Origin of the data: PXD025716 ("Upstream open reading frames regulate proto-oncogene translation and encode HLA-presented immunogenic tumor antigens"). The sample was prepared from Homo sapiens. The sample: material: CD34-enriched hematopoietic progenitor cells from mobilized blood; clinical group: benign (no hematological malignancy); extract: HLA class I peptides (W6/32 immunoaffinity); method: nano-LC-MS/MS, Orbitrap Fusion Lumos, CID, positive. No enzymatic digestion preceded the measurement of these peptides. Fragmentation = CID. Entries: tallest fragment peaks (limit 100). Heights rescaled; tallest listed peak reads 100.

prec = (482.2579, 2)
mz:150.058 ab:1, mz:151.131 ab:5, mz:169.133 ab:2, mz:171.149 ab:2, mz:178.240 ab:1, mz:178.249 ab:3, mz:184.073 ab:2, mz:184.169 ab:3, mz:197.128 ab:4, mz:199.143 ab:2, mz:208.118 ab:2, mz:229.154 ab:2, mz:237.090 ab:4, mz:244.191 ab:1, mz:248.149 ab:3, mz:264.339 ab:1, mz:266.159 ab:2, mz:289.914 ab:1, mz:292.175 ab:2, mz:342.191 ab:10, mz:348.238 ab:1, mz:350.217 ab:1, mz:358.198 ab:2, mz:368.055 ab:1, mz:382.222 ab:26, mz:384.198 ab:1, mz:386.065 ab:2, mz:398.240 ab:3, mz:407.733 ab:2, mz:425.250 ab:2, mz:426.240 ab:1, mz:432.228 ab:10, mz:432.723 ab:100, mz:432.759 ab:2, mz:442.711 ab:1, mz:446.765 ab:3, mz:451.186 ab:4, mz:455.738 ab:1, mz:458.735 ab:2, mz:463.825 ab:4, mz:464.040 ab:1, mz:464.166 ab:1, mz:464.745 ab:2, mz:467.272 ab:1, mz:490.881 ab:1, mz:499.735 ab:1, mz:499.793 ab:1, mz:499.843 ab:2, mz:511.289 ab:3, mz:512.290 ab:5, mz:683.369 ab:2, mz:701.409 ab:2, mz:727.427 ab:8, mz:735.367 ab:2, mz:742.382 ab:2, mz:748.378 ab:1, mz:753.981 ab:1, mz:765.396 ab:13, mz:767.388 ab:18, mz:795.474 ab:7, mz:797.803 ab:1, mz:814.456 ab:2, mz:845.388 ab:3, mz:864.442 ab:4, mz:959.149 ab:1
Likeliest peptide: VPGGRFISM
Chance of being right: 99%
Competing matches: n/a
PTMs: none
Molecular formula: C43H70N12O11S
Theoretical neutral mass: 962.5008 Da
Bond coverage: 5 of 8
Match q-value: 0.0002
From protein: EEF1A lysine methyltransferase 4 (EEF1AKMT4, P0DPD7)
Position in protein: 166-174
Taxon: Homo sapiens
Neutral mass: 962.501 Da
Residues whose order the peaks leave open: G3-R5, F6-I7
Peaks accounted for: y1 150.058 | a2 169.133 | b2 197.128 | y2 237.090 | y7++ 384.198 | b8++ 407.733 | y8++ 432.723 | b5 467.272 | b7 727.427 | y7 767.388 | b8 814.456 | y8 864.442